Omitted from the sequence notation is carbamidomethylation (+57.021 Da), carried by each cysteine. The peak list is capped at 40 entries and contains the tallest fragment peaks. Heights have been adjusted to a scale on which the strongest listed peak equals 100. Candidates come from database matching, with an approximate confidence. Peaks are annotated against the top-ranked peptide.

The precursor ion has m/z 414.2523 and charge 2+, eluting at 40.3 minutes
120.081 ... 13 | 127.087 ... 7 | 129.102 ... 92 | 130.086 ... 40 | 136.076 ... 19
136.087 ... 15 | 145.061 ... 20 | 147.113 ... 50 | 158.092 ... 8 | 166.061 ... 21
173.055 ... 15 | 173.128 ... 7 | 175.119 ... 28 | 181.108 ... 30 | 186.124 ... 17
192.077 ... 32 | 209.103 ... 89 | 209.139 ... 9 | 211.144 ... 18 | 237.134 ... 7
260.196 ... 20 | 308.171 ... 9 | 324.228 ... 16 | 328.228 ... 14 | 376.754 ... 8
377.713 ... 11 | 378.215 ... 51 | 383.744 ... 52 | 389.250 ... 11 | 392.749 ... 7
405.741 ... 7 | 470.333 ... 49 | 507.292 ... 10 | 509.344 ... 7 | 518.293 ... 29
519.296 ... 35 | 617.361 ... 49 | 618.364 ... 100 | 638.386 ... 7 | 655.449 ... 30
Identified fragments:
129.102,y1-H2O
147.113,y1
470.333,y4
130.086,y1-NH3
655.449,y6
260.196,y2
145.061,a1
324.228,internal PLL
173.055,b1
328.228,y6^2+
405.741,p-NH3^2+
Best candidate: [Carbamyl]-EGKPLLK (medium)
Neutral mass: 826.490 Da

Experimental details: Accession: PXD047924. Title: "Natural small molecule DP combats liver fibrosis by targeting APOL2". Biological source: Homo sapiens. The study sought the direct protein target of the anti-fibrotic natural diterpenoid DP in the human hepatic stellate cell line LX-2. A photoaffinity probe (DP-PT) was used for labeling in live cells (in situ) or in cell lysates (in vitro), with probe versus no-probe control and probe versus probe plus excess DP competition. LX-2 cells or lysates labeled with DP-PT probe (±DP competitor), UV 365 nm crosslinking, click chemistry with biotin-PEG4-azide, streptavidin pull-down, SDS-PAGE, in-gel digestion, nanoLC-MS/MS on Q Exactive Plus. Sample conditions: strain: LX-2; material: hepatic stellate cells (live-cell labeling); comparison: 20 µM DP-PT probe versus 20 µM DP-PT probe plus 100 µM DP. The protease here was trypsin. For these spectra the fragmentation method was HCD.